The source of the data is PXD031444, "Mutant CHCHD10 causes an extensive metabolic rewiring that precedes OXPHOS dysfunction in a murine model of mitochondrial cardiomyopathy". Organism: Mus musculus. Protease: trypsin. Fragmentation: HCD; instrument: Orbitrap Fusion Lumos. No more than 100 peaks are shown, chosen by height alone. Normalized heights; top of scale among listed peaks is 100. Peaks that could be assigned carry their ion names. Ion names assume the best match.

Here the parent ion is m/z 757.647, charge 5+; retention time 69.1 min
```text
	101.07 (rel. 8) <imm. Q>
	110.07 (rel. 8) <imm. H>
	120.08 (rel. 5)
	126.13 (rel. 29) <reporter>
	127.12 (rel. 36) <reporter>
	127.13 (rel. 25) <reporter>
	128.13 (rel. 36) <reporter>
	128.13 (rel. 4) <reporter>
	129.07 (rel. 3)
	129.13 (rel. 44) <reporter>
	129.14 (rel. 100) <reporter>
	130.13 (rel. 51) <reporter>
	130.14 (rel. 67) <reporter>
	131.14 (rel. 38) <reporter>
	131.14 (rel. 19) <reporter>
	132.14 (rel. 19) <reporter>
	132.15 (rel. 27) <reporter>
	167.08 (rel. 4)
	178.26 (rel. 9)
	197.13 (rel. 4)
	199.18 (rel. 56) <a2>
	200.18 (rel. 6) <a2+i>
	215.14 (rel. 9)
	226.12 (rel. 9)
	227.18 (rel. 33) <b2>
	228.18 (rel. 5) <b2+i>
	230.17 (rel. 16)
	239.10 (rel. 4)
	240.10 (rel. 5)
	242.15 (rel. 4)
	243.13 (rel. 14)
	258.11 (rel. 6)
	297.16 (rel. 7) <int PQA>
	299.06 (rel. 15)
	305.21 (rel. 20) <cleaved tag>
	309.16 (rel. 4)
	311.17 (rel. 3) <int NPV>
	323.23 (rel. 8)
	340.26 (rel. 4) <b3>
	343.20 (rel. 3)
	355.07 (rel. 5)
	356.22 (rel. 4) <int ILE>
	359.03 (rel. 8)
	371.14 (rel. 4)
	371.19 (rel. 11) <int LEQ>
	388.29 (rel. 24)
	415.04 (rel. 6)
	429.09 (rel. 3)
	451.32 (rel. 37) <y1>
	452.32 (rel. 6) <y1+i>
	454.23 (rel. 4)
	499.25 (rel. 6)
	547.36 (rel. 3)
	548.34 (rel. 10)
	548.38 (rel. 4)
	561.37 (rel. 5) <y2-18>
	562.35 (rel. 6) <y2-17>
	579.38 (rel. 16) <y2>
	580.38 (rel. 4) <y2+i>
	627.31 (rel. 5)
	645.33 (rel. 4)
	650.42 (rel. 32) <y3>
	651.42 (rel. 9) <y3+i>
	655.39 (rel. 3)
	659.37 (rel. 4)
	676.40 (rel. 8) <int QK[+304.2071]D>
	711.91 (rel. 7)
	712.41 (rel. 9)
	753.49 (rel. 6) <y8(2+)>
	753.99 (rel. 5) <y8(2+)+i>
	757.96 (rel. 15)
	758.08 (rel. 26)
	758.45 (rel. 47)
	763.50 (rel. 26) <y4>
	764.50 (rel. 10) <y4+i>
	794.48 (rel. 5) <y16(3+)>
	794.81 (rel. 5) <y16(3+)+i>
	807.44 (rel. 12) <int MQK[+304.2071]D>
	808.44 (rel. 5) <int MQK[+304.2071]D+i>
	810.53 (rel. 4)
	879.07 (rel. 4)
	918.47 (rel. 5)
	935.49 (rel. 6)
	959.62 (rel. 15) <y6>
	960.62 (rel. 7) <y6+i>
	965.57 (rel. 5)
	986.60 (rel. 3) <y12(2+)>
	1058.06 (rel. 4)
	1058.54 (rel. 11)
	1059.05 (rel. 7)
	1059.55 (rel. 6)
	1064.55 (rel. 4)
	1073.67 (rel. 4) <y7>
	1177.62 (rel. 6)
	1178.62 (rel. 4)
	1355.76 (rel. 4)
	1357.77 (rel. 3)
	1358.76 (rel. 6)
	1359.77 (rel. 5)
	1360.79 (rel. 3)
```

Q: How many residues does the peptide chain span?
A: Peptide length = 25 residues.

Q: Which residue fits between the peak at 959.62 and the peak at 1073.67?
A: Spacing 114.05 -> asparagine (N), residue mass 114.04.

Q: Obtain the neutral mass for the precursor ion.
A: (m/z − 1.00728) × 5 = 3783.199 Da.

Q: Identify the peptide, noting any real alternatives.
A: LILEQMQK[+304.2071]DPQALSEHLK[+304.2071]NPVIAQK[+304.2071]
Certainty: very strong

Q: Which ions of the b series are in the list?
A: b2 and b3.

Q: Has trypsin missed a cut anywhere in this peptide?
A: Cleavage did not occur after K8 and K18; the total is 2.

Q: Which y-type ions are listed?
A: y1, y2, y3, y4, y6, y7, y8, y12 and y16.

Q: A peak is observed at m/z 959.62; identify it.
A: m/z 959.62, ion y6, the last 6 residues (PVIAQK), charge 1+.